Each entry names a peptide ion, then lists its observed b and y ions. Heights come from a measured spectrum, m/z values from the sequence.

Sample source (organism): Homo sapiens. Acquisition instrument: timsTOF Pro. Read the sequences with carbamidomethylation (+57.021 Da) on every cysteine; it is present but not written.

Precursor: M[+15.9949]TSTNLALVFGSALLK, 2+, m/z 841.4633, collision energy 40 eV
735.440 : 100 y7
664.297 : 78 b6
249.090 : 74 b2
588.372 : 73 y6
947.592 : 61 y9
551.213 : 55 b5
834.508 : 47 y8
531.350 : 44 y5
437.170 : 37 b4
735.334 : 32 b7
336.122 : 31 b3
373.281 : 27 y3
1018.630 : 27 y10
1131.714 : 18 y11
848.418 : 17 b8
947.487 : 15 b9
1433.836 : 15 y14
260.197 : 12 y2
1094.555 : 10 b10
444.318 : 6 y4
1346.804 : 5 y13
1245.757 : 4 y12

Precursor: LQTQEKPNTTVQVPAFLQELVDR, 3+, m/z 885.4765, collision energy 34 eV
594.325 : 100 y10^2+
684.859 : 47 b12^2+
1187.642 : 42 y10
734.394 : 29 b13^2+
759.400 : 27 y6
600.299 : 25 b5
471.256 : 21 b4
620.830 : 20 b11^2+
1012.544 : 19 b18^2+
728.394 : 16 b6
1240.653 : 15 b11
242.150 : 15 b2
643.859 : 14 y11^2+
1090.589 : 14 y9
1368.712 : 14 b12
1156.616 : 14 y20^2+
818.439 : 13 b15^2+
316.174 : 12 y5^2+
571.296 : 12 b10^2+
872.484 : 12 y7
290.146 : 11 y2
1286.710 : 11 y11
707.888 : 11 y12^2+
502.298 : 10 y4
389.214 : 10 y3
631.341 : 10 y5
948.515 : 10 b17^2+
757.422 : 9 y13^2+
1207.140 : 9 y21^2+
1019.552 : 9 y8
510.280 : 8 y8^2+
891.973 : 8 b16^2+
1141.585 : 8 b10
1414.769 : 8 y12
1240.655 : 8 b22^2+
520.772 : 7 b9^2+
1040.537 : 7 b9
343.198 : 7 b3
807.946 : 6 y14^2+
1467.780 : 5 b13
939.489 : 4 b8
1077.066 : 3 b19^2+
915.491 : 2 y16^2+
964.018 : 2 y17^2+
1092.587 : 2 y19^2+

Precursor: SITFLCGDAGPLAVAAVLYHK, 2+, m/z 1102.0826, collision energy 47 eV
1232.598 : 100 b12
560.319 : 99 y4
562.324 : 89 b5
447.235 : 85 y3
730.425 : 85 y6
449.239 : 73 b4
284.172 : 72 y2
302.171 : 70 b3
1481.811 : 70 y15
1181.704 : 69 y11
1544.778 : 64 b16
1084.651 : 63 y10
659.388 : 60 y5
900.530 : 57 y8
722.354 : 51 b6
801.462 : 43 y7
965.440 : 33 b9
971.567 : 32 y9
1022.461 : 31 b10
1238.726 : 28 y12
779.376 : 26 b7
894.403 : 14 b8
1303.635 : 14 b13
1641.842 : 12 y16

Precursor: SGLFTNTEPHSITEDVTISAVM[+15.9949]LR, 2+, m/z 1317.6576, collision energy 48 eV
721.352 : 100 b7
1005.576 : 98 y9
850.394 : 95 b8
692.376 : 89 y6
605.344 : 80 y5
506.261 : 77 b5
906.508 : 57 y8

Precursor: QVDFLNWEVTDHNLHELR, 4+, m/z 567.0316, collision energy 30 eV
417.246 : 100 y3
567.786 : 58 y9^2+
681.842 : 57 y11^2+
617.320 : 55 y10^2+
831.903 : 54 y13^2+
517.262 : 46 y8^2+
667.389 : 46 y5
459.749 : 42 y7^2+
228.134 : 41 b2
856.407 : 36 b14^2+
288.203 : 33 y2
603.314 : 26 b5
1019.492 : 24 y16^2+
781.432 : 21 y6
1033.517 : 10 y8
490.230 : 8 b4

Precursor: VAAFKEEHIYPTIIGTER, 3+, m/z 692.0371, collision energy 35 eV
443.753 : 100 y8^2+
886.499 : 96 y8
513.274 : 78 b9^2+
456.732 : 77 b8^2+
952.499 : 69 y16^2+
389.218 : 66 b4
779.399 : 66 y13^2+
843.446 : 62 y14^2+
1025.542 : 52 b9
575.315 : 46 y5
646.356 : 46 b6
693.856 : 45 b12^2+
650.356 : 39 y11^2+
525.285 : 38 y9^2+
775.398 : 38 b7
594.806 : 35 b10^2+
912.457 : 34 b8
688.399 : 32 y6
462.231 : 31 y4
789.446 : 31 y7
916.981 : 31 y15^2+
1188.605 : 23 b10
643.332 : 22 b11^2+
1049.563 : 21 y9
405.209 : 20 y3
988.018 : 17 y17^2+
242.150 : 15 b3
517.313 : 8 b5
835.451 : 7 b15^2+

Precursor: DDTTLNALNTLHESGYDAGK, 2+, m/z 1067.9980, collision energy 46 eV
1059.495 : 100 b10
275.171 : 90 y3
697.315 : 82 y7
844.405 : 68 b8
390.198 : 59 y4
963.417 : 57 y9
1177.548 : 53 y11
958.448 : 52 b9
826.358 : 36 y8
546.241 : 11 b5

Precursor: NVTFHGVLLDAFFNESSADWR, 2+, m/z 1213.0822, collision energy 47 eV
1444.613 : 100 y12
850.369 : 93 y7
656.315 : 92 b6
634.294 : 86 y5
599.294 : 69 b5
981.552 : 68 b9
868.468 : 61 b8
755.383 : 42 b7
361.198 : 39 y2
1329.586 : 36 y11
1096.579 : 19 b10